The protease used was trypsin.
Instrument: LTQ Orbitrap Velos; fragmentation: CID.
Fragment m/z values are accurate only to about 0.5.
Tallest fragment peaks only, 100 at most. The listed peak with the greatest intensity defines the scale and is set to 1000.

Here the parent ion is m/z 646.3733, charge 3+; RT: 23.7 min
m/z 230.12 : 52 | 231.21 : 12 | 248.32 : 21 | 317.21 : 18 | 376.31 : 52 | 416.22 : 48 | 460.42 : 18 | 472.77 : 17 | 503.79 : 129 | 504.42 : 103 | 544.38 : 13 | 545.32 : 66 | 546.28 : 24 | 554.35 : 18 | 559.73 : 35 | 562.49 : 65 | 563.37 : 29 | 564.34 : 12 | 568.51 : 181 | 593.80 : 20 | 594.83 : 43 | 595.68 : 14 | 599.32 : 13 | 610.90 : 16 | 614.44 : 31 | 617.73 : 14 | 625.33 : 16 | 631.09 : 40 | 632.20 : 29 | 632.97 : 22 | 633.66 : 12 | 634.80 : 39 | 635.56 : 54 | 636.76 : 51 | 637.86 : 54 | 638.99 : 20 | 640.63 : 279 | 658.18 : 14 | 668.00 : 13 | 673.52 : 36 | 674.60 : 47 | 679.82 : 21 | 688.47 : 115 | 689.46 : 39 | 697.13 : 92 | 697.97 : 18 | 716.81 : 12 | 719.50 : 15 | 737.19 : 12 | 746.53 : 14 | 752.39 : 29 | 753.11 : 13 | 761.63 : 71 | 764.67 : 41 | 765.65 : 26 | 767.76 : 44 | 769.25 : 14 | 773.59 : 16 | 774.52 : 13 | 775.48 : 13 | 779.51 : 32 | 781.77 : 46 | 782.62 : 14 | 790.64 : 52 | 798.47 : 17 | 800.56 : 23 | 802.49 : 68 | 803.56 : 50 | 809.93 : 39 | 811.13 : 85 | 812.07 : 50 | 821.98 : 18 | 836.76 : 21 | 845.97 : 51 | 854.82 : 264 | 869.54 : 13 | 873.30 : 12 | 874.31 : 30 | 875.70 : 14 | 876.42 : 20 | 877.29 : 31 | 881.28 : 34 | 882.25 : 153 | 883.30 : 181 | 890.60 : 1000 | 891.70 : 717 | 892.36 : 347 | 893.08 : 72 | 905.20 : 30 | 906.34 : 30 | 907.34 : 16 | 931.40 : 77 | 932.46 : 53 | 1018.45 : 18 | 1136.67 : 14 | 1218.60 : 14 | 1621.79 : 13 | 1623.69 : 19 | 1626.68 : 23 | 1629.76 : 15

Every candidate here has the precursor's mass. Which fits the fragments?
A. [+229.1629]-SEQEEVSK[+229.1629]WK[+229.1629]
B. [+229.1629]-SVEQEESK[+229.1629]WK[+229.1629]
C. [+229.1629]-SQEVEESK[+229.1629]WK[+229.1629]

B fits best. Matched b and y ions by option: 12 for A, 18 for B and 15 for C.

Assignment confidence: 99%
Assigned peaks: 376.31 y1, 416.22 b2, 503.79 y4^2, 562.49 y2, 563.37 y2 isotope, 568.51 y5^2, 640.63 precursor-18^3, 673.52 b4, 697.13 y7^2, 761.63 y8^2, 802.49 b5, 811.13 y9^2, 931.40 b6, 932.46 b6 isotope